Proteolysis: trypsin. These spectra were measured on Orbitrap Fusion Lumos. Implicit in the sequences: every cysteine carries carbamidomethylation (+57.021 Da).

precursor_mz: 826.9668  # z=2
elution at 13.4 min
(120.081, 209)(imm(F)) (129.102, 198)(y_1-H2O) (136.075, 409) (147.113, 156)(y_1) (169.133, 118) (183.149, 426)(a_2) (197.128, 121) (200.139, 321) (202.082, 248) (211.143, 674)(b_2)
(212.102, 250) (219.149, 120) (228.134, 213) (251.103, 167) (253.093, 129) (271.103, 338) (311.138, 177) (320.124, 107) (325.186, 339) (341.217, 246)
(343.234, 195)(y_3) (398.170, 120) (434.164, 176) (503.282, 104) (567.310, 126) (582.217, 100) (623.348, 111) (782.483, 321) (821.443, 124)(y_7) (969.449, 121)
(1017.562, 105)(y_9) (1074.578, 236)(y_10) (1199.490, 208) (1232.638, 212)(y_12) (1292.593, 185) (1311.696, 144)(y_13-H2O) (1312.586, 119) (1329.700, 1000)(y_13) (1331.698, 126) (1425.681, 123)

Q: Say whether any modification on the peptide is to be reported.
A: No, none.

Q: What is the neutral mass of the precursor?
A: 1651.919 Da; that is (m/z − 1.00728) times 2.

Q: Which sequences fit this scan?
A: LPLPGTGPVEFTTPVK (prob. 0.99)